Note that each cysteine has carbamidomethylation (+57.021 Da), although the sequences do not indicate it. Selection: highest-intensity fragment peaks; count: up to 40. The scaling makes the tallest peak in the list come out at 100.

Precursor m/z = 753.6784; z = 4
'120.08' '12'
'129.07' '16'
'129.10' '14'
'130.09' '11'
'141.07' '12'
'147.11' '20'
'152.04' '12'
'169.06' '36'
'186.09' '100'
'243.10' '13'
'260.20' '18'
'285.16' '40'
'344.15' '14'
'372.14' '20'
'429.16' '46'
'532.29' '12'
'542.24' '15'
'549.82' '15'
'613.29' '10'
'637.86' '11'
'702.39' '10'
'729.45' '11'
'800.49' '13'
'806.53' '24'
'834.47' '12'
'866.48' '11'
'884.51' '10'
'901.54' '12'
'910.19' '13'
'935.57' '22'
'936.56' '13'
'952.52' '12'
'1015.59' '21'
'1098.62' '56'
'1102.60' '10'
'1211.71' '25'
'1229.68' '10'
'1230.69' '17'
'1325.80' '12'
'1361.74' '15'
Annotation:
- 147.11: y1
- 260.20: y2
- 935.57: y8
- 1098.62: y9
- 549.82: y9^2
- 1211.71: y10
- 834.47: y14^2
- 186.09: b2
- 285.16: b3
- 129.10: y1-H2O
- 130.09: y1-NH3
- 169.06: b2-NH3
- 344.15: int. DVE
Putative peptide: GQVLPAHTLLNTVDVELIYEGVKYVLK, probable, 90%
Precursor mass error: +3.4 ppm
Matched intensity: 49%
Protein: Acetyl-CoA carboxylase 1 (ACACA, Q13085)
Protein positions: 658-684
Organism: Homo sapiens
Measured neutral mass: 3010.684 Da
Stretches of unproven order: G1-Q2, L4-V13, D14-L17, E20-V25

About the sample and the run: Sample from Homo sapiens. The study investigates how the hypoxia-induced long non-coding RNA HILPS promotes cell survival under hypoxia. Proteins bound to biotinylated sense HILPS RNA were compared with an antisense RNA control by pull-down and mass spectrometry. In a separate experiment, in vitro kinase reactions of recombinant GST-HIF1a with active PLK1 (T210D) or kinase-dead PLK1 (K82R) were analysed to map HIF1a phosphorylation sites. Recorded for this sample: material: RNA pull-down eluate; treatment: bait: biotinylated sense HILPS RNA. Protein digestion was performed with trypsin. These are HCD spectra acquired on Q Exactive.